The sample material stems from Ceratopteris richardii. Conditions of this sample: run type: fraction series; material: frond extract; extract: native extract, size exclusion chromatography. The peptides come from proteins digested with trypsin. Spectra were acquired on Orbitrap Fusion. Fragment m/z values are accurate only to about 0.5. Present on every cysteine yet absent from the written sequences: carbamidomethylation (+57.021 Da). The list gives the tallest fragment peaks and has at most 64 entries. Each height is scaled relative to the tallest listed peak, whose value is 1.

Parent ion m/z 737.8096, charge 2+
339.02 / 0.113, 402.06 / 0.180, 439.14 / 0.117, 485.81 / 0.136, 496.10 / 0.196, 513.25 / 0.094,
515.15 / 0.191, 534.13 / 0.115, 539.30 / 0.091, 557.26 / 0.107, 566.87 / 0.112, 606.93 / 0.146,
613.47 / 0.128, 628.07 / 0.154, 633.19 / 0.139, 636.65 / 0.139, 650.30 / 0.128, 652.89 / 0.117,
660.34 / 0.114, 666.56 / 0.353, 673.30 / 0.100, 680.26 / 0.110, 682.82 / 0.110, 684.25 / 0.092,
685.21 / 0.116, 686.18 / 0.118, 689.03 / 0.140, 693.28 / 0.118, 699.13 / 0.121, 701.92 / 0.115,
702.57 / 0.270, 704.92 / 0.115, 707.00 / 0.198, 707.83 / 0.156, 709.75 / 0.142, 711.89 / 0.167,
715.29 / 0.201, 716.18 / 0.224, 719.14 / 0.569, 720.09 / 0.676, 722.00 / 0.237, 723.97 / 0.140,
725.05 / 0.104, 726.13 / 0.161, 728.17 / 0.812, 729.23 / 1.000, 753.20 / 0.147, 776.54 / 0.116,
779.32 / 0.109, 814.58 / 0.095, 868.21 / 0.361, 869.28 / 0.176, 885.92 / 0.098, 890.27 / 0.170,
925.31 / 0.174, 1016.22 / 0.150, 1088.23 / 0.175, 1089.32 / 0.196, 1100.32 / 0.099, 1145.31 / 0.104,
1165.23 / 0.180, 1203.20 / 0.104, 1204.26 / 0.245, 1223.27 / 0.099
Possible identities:
1) AAEDGYDWQEYK - 99%
Molecular formula: C66H87N15O24; Monoisotopic mass: 1473.6048 Da; Intensity explained: 17%; Taxon: Ceratopteris richardii; Peptide ends: one end was not made by the enzyme
Annotated peaks:
- y3, 439.14
- b6, 606.93
- y10++, 666.56
- b7, 722.00
- y5, 753.20
- y6, 868.21
- y6 13C, 869.28
- y8, 1088.23
- b10, 1165.23
- y9, 1203.20